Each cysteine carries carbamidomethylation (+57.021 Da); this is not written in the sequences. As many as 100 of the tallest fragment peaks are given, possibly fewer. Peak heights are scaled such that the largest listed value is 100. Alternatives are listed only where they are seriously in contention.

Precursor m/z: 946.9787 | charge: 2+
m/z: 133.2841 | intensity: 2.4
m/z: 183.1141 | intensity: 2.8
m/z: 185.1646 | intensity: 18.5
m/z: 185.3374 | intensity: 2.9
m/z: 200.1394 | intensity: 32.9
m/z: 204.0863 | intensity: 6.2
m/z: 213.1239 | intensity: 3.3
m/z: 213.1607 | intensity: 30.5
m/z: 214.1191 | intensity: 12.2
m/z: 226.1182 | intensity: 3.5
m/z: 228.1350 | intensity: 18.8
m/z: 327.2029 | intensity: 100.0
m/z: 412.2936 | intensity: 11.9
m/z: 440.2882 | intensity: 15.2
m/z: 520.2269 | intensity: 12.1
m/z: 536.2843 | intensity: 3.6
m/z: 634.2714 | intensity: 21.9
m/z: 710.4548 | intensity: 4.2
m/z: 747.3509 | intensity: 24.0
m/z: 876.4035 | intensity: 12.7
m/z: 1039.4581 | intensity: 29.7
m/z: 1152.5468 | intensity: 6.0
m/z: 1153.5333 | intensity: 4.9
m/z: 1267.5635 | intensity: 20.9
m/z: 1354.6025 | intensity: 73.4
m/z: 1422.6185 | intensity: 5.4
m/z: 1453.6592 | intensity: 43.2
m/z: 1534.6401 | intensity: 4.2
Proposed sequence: IVNIVSDIYELNDEEK
Assignment confidence: 99%
Next best: n/a
Mods: none
Chemical formula: C83H133N19O31
Mass error: +0.7 ppm
Matched intensity: 92%
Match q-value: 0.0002
Taxon: Trichoplusia ni
Measured neutral mass: 1891.943 Da
Assigned peaks: b3 327.20, y11 1354.60, y12 1453.66, internal NI-CO 200.14, b2 213.16, y8 1039.46, y6 747.35, y5 634.27, y10 1267.56, internal NI 228.14, a2 185.16, b4 440.29, y7 876.40, internal VN 214.12, y4 520.23, a4 412.29, y9 1152.55

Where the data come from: Species listed for the study: Spodoptera frugiperda and Trichoplusia ni. Experimental condition: strain: High Five; material: cells; extract: tryptic peptides, high pH reversed-phase prefractionated; method: MaxQuant Andromeda peak list, HCD FTMS. The sample was digested using trypsin. Multiply charged fragments may be listed at their singly charged m/z, since the data were charge-deconvoluted.